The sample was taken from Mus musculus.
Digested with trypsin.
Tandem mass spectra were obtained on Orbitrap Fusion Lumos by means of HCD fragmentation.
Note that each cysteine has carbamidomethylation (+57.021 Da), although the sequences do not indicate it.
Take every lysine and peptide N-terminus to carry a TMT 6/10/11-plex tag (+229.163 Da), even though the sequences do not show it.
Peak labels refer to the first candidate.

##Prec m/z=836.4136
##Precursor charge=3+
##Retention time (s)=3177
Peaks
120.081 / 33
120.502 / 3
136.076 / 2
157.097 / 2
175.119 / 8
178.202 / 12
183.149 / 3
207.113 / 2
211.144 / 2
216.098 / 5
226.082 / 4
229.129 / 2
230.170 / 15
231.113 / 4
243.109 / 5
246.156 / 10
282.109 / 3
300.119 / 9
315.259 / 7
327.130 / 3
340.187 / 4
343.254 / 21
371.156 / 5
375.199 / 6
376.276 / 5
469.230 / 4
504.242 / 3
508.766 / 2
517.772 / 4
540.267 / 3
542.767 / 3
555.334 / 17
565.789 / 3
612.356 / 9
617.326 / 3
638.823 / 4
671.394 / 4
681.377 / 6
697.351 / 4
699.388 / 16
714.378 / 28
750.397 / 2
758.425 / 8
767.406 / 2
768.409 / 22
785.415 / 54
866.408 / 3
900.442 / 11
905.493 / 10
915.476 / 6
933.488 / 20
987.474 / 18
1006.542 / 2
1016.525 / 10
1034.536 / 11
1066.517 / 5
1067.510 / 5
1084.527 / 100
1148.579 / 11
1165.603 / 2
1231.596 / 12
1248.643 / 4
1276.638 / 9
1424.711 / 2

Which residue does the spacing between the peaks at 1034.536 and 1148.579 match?
Observed 114.043, residue mass 114.043, matched to asparagine (N).

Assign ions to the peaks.
y1 +R (175.119), y2 +A (246.156), y3 +E (375.199), y4 +E (504.242), y5 +L (617.326), y6 +P (714.378), y7 +A (785.415), y8 +D (900.442), y9 +S (987.474), y10 +P (1084.527), y10^2 (542.767), y11 +F (1231.596), b1 +L (343.254), b3 +PD (555.334), b4 +G (612.356), b5 +S (699.388), b7 +SF (933.488), b8 +T (1034.536), b9 +N (1148.579), b10 +Q (1276.638), y2-NH3 (229.129), y6-NH3 (697.351), y7-H2O (767.406), y10-H2O (1066.517), y10-NH3 (1067.510), b5-H2O (681.377), b6-H2O (768.409), b7-H2O (915.476), b8-H2O (1016.525), a1 (315.259), a5 (671.394), a7 (905.493), a8 (1006.542), a10 (1248.643), internal PL-CO (183.149), internal PL (211.144), internal TN (216.098), internal NQ (243.109), internal PSD-H2O (282.109), internal PSD (300.119), internal PLE (340.187), internal PSDA (371.156), internal PLEE (469.230), internal PLEEA (540.267), imm F (120.081), intact tag (230.170)

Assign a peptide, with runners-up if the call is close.
LPDGSSFTNQFPSDAPLEEAR
Confidence: firm

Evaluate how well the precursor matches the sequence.
The calculated m/z is 836.4132, so the error is +0.4 ppm.